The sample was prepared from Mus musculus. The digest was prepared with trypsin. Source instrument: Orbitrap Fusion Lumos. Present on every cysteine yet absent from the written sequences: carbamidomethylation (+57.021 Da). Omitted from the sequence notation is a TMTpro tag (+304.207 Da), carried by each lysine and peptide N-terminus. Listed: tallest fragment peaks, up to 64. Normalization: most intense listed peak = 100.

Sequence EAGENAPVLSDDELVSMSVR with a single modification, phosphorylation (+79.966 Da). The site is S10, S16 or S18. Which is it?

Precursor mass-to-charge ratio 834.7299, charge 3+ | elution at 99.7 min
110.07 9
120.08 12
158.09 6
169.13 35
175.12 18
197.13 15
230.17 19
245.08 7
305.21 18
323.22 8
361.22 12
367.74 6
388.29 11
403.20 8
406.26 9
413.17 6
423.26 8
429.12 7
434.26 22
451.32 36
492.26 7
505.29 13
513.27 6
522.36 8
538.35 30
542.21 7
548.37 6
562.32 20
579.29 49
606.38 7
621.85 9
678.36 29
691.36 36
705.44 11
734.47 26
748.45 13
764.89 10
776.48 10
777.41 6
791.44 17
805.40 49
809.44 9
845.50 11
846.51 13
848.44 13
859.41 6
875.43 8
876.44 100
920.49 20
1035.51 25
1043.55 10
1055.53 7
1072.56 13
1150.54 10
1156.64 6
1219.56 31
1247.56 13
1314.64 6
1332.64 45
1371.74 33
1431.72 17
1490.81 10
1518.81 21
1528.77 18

The site is S10: EAGENAPVLS[Phospho]DDELVSMSVR. Putting the modification on S10 matches y5 at 579.29, y6 at 678.36 and y9 at 1035.51; putting it on S16 does not. Looking at y5 at 579.29, y6 at 678.36 and y9 at 1035.51, the match is with S10, not with S18.

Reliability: 99%
Fragment annotation:
158.09: y1-NH3
169.13: internal-PV-CO
175.12: y1
197.13: internal-PV
245.08: internal-DE
305.21: cleaved tag
361.22: y3
406.26: a1
434.26: b1
492.26: y4
505.29: b2
562.32: b3
579.29: y5
678.36: y6
691.36: b4
764.89: y14-H3PO4++
777.41: a5
791.44: y7
805.40: b5
848.44: a6
859.41: b6-NH3
876.44: b6
920.49: y8
1035.51: y9
1055.53: b8-NH3
1072.56: b8
1150.54: y10
1219.56: y11-H3PO4
1332.64: y12-H3PO4
1431.72: y13-H3PO4
1528.77: y14-H3PO4